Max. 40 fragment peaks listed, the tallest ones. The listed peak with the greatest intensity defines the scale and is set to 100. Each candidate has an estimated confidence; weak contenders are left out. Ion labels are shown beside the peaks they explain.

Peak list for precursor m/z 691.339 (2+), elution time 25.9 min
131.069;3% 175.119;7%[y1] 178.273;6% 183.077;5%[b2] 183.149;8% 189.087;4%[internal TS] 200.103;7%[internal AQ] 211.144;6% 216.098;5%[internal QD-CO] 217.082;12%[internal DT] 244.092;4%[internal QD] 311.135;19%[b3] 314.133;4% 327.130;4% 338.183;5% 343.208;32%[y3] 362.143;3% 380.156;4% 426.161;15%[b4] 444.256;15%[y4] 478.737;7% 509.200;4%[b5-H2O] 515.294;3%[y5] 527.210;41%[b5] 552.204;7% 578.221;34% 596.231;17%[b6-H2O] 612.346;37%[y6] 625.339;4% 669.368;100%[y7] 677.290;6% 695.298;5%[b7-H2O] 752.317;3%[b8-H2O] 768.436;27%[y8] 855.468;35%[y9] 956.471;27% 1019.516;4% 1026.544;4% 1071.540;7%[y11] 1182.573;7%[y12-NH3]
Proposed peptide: (-17.03)-QAQDTSVGPATPAR - 99%
PTMs: cyclisation to pyroglutamate on the N-terminus
Molecular formula: C57H92N18O22
Calculated mass: 1380.6634 Da
Explained intensity: 75%
Cleavages seen: 11 of 13
Source protein: Receptor-interacting serine/threonine-protein kinase 3 (Ripk3, Q9QZL0)
Species: Mus musculus
Neutral mass: 1380.663 Da
Order not shown by the fragments: Q1-A2, P12-A13

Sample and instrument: Species: Mus musculus. Recorded for this sample: strain: CM+ leukemia cells (Cbfb+/56M, Mx1-Cre+), mixed C57BL/6;129S background; material: leukemia cells, nuclear lysate; health: acute myeloid leukemia; treatment: vehicle (DMSO); time: 24 h; extract: anti-RUNX1 immunoprecipitation. Proteolysis: trypsin. The spectra come from Orbitrap Fusion Lumos, and fragmentation was by HCD.